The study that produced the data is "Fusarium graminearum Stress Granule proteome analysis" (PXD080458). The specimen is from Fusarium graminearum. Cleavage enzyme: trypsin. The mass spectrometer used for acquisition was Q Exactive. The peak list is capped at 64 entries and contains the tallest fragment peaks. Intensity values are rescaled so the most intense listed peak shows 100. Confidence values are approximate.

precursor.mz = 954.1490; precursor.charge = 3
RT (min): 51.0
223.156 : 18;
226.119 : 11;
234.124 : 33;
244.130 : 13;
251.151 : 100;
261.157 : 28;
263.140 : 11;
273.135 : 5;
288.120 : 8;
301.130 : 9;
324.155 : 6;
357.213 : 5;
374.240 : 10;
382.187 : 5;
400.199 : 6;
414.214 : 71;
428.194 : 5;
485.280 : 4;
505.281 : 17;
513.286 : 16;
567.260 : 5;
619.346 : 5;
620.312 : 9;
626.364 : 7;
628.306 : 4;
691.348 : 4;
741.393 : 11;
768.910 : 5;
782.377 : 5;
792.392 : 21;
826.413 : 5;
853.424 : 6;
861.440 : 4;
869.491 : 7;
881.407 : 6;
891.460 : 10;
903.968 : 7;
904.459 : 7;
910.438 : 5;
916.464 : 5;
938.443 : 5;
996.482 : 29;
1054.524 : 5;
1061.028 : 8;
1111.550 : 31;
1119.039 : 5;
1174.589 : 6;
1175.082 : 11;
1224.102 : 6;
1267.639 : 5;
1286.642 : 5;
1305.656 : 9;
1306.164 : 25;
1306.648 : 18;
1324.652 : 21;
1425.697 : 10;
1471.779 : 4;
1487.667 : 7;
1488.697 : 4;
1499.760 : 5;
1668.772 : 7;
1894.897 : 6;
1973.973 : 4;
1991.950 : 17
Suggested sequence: IHYVLDKPPEGWTGGVGYVTADMINK (99%)
Mods: none; Mass error: -0.5 ppm; Protein's organism: Gibberella zeae; Order taken from the database: I1-H2, P9-W12, G15-V16, N25-K26
Annotated peaks: a2+ (223.16) | y2-NH3+ (244.13) | b2+ (251.15) | y2+ (261.16) | int(YV) (263.14) | int(HY-CO) (273.14) | int(TAD) (288.12) | int(HY) (301.13) | int(PPE) (324.16) | y3-NH3+ (357.21) | y3+ (374.24) | int(HYV) (400.20) | b3+ (414.21) | y4+ (505.28) | b4+ (513.29) | int(PPEGW) (567.26) | y5+ (620.31) | b5+ (626.36) | y6+ (691.35) | b6+ (741.39) | b13++ (768.91) | y7+ (792.39) | b7+ (869.49) | y8+ (891.46) | b17++ (903.97) | y19++ (996.48) | y9+ (1054.52) | y10+ (1111.55) | y22++ (1174.59) | y22++ isotope (1175.08) | y23++ (1224.10) | y12+ (1267.64) | y24++ (1305.66) | y24++ isotope (1306.16) | y13-H2O+ (1306.65) | y13+ (1324.65) | y14+ (1425.70) | y18+ (1894.90) | y19-H2O+ (1973.97) | y19+ (1991.95)